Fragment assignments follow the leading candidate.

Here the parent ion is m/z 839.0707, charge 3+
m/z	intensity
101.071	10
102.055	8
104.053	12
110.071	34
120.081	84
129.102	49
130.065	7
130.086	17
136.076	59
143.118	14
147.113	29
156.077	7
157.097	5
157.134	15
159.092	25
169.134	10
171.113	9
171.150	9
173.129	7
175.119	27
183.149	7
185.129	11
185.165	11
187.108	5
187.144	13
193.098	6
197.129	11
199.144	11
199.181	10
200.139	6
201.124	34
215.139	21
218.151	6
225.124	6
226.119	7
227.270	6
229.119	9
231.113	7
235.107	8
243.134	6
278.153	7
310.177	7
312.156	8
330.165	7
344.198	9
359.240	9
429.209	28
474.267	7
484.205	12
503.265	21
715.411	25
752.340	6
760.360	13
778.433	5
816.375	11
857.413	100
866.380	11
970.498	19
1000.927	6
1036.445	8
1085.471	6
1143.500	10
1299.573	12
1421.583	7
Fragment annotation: y1 +R at 175.119, y3 +AI at 359.240, y4 +D at 474.267, y7 +GND at 760.360, y8 +P at 857.413, y8^2+ at 429.209, y9 +I at 970.498, b2 +AI at 185.129, b8 at 816.375, b11 +PDG at 1085.471, b13 +VD at 1299.573, a2 at 157.134, internal PDGVD at 484.205, immonium F at 120.081
Assignment: AIVDTNSDPDGVDFVIPGNDDAIR (probable)
Mods: none | Formula: C107H167N29O41 | Theoretical neutral mass: 2514.1874 Da | Matched intensity: 36% | Bond coverage: 10 of 23 | Precursor neutral mass: 2514.190 Da | Termini: one end was not made by the enzyme

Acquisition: Digestion was done with trypsin. These are HCD spectra.